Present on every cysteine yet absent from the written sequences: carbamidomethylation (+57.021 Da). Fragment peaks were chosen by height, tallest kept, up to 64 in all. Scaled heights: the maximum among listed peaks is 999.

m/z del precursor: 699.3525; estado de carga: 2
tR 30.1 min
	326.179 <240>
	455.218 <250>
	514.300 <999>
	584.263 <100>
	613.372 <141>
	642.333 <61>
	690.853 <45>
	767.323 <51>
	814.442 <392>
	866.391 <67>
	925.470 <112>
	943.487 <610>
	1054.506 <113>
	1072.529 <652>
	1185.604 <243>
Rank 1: DPLEENSVPNGVK
Probability correct: 0.99
Calculated mass: 1396.6834 Da
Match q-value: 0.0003
Source protein: Protein LUTEIN DEFICIENT 5, chloroplastic (CYP97A3, Q93VK5)
Protein's organism: Arabidopsis thaliana
Measured neutral mass: 1396.690 Da
Residues whose order the peaks leave open: D1-P2, N6-S7, P9-K13
Ion assignments: {"455.22": "b4", "514.30": "y5", "584.26": "b5", "613.37": "y6", "767.32": "b7-H2O", "814.44": "y8", "866.39": "b8-H2O", "925.47": "y9-H2O", "943.49": "y9", "1054.51": "y10-H2O", "1072.53": "y10", "1185.60": "y11"}

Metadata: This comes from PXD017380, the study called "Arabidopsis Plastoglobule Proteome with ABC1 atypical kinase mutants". Sample species: Arabidopsis thaliana. The study asks how loss of ABC1 atypical kinases changes the protein composition of chloroplast plastoglobules and thylakoids in Arabidopsis. Wild type and null mutants abc1k1, abc1k3 and abc1k6 were grown on soil, and plastoglobule and thylakoid proteins were separated on two gels (biological replicates). Each lane was cut into gel slices and analysed by label-free LC-MS/MS. The sample: strain: Col-0; time: 2.5 weeks growth; medium: soil, 16 hour photoperiod. The digest was prepared with trypsin. Spectrometer: Q Exactive.